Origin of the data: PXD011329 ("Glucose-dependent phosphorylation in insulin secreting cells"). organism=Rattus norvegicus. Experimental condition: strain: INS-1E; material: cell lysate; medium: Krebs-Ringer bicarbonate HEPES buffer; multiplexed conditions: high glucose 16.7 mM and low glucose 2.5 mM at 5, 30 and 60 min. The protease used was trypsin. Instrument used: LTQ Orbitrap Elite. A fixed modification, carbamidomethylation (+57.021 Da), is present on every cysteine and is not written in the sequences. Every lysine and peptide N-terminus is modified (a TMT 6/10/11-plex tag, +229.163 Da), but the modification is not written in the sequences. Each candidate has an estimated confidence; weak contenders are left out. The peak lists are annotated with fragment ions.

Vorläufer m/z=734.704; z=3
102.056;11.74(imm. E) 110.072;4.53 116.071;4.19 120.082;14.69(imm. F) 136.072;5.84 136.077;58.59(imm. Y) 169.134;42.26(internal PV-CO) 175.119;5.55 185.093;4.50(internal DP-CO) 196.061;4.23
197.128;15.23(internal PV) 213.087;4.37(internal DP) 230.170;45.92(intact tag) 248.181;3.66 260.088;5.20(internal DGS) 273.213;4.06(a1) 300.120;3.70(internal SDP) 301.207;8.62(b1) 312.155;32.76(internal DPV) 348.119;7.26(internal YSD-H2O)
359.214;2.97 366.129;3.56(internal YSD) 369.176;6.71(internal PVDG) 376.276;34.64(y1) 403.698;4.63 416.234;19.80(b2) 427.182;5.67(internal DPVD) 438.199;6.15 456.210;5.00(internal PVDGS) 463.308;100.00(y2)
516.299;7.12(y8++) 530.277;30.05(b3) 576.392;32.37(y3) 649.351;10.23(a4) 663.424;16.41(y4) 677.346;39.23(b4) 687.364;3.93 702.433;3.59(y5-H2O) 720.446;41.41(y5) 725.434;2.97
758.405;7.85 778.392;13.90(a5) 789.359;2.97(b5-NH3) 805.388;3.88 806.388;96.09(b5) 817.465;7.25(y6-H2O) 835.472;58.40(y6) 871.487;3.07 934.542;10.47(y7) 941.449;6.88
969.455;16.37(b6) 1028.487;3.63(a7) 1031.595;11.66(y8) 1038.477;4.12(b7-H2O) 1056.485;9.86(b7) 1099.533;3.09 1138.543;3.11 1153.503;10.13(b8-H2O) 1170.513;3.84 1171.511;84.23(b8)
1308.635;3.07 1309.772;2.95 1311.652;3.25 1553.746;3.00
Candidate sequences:
#1 ADNFEYSDPVDGSISK, probability 0.99
Modifications: only the fixed ones
Molecular formula: C91[13C]8H150N20[15N]2O34
Matched intensity: 91%
Bonds covered: 15 of 15
From protein: Phosphoglucomutase-1 (Pgm1, P38652)
Taxon: Rattus norvegicus
Precursor neutral mass: 2201.090 Da
Residues whose order the peaks leave open: none